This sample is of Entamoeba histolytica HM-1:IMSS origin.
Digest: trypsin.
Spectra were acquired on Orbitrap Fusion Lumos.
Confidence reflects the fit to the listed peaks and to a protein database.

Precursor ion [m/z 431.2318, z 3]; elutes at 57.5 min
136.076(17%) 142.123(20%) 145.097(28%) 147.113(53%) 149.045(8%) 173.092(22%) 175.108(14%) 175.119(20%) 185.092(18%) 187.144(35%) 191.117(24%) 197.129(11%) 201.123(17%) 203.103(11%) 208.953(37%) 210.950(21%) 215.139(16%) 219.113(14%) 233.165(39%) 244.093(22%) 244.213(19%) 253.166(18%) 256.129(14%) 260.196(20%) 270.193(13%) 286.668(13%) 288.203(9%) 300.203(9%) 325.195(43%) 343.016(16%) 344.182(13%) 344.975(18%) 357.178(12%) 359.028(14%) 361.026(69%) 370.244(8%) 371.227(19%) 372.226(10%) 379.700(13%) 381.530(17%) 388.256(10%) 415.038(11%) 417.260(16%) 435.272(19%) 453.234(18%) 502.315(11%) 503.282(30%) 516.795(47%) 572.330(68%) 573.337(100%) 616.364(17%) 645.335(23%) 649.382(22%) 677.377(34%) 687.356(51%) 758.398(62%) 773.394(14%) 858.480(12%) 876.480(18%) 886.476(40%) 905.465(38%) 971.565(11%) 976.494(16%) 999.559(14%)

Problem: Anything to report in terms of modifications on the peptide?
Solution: Yes, this peptide has deamidation on N7.

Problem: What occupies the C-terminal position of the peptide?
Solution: Arginine, i.e. R.

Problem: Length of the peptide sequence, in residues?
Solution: It has 11 residues.

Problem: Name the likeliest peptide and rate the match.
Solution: ITTAFAN[Deamidated]HFLR
Reliability: almost certain, 99%

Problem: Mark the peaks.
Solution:
175.119  y1 +R
288.203  y2 +L
435.272  y3 +F
572.330  y4 +H
286.668  y4++
687.356  y5 +N[Deamidated]
344.182  y5++
758.398  y6 +A
379.700  y6++
905.465  y7 +F
453.234  y7++
976.494  y8 +A
215.139  b2 +IT
270.193  y2-H2O
417.260  y3-H2O
197.129  b2-H2O
187.144  a2

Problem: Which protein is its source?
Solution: PPi-type phosphoenolpyruvate carboxykinase 2 (PEPCK2, C4M1E4), residues 975 to 985 (shared; other genes: 1).

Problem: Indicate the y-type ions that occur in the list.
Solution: y1, y2, y3, y4, y5, y6, y7 and y8.